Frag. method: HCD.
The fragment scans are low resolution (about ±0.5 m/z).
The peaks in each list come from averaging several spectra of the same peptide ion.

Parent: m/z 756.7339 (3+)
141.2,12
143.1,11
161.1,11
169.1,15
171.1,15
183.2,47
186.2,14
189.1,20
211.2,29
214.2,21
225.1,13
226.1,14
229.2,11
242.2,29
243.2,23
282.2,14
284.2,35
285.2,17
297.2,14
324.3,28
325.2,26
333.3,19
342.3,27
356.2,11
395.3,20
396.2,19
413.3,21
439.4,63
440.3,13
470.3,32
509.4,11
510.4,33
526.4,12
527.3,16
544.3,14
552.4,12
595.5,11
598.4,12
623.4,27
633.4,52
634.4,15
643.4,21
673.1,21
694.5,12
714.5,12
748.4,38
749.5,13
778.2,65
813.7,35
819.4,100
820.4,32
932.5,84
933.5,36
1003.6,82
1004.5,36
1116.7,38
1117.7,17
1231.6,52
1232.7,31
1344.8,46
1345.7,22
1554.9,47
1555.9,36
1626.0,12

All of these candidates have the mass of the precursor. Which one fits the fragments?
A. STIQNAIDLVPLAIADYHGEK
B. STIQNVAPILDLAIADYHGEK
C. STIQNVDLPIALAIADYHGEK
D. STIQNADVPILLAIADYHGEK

Candidate B: STIQNVAPILDLAIADYHGEK.

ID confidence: confident
Peak labels: y7 = 819.4, y8 = 932.5, y9 = 1003.6, y14++ = 778.2, y5 = 633.4, y11 = 1231.6, y14 = 1554.9, y12 = 1344.8, y6 = 748.4, y10 = 1116.7, y8 iso1 = 933.5, y14 iso1 = 1555.9, y9 iso1 = 1004.5, b3-H2O = 284.2, y15++ = 813.7, b10-H2O++ = 510.4, y4 = 470.3, y7 iso1 = 820.4, y11 iso1 = 1232.7, y12 iso1 = 1345.7, b4-NH3 = 413.3, b6 = 643.4, y12++ = 673.1, b2 = 189.1, y3 = 333.3, y10 iso1 = 1117.7, b5-NH3 = 527.3, b2-H2O = 171.1, y5 iso1 = 634.4, b5 = 544.3, y6 iso1 = 749.5, b7 = 714.5, y19+++ = 694.5, y15 = 1626.0, b5-H2O = 526.4, a2 = 161.1